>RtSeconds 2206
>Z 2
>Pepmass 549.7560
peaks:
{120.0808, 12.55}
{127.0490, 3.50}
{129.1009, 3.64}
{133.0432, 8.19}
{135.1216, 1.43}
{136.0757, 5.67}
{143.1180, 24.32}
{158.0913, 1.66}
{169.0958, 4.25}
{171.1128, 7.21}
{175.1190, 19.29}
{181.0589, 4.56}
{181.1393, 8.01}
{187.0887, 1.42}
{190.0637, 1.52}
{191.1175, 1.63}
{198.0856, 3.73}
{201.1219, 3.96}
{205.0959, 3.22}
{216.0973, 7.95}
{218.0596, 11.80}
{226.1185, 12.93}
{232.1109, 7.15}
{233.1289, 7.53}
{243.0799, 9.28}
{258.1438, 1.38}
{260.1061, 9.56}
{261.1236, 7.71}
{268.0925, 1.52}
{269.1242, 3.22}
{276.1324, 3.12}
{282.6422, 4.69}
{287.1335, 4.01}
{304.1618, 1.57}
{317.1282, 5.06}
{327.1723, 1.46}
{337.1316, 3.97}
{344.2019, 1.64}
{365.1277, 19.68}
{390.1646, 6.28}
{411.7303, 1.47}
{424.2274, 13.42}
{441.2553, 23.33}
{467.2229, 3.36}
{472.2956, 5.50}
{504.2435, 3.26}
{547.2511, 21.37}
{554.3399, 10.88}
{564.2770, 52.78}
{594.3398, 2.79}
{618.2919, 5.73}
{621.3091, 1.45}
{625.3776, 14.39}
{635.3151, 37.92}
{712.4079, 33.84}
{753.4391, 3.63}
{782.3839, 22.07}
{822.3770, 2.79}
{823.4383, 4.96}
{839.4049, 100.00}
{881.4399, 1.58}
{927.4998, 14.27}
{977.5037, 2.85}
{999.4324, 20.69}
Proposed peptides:
* VC[Carbamidomethyl]GFAPYER (99%)
Modifications: carbamidomethylation on C2
Elemental formula: C49H71N13O14S
Calculated mass: 1097.4964 Da
Explained intensity: 63%
Identified fragments:
175.1190	y1 +R
304.1618	y2 +E
467.2229	y3 +Y
564.2770	y4 +P
282.6422	y4^2
635.3151	y5 +A
782.3839	y6 +F
839.4049	y7 +G
999.4324	y8 +C[Carbamidomethyl]
260.1061	b2 +VC[Carbamidomethyl]
317.1282	b3 +G
158.0913	y1-17
287.1335	y2-17
547.2511	y4-17
618.2919	y5-17
822.3770	y7-17
232.1109	a2
169.0958	internal AP
190.0637	internal C[Carbamidomethyl]G-28
205.0959	internal GF
218.0596	internal C[Carbamidomethyl]G
233.1289	internal PY-28
261.1236	internal PY
276.1324	internal GFA
365.1277	internal C[Carbamidomethyl]GF
390.1646	internal PYE
120.0808	immonium F
133.0432	immonium C(cam)
136.0757	immonium Y

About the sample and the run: Material from Homo sapiens was analysed. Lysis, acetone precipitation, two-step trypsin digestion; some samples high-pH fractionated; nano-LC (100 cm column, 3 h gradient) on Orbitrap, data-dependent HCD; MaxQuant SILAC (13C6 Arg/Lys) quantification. Conditions of this sample: strain: HCA2-hTert; material: primary fibroblasts; genotype: wild type; treatment: heavy SILAC labeling (13C6 Arg, 13C6 Lys); time: 2 days of labeling; medium: SILAC MEM with 15% dialyzed FBS; setting: confluent quiescent culture. Fragmentation: HCD.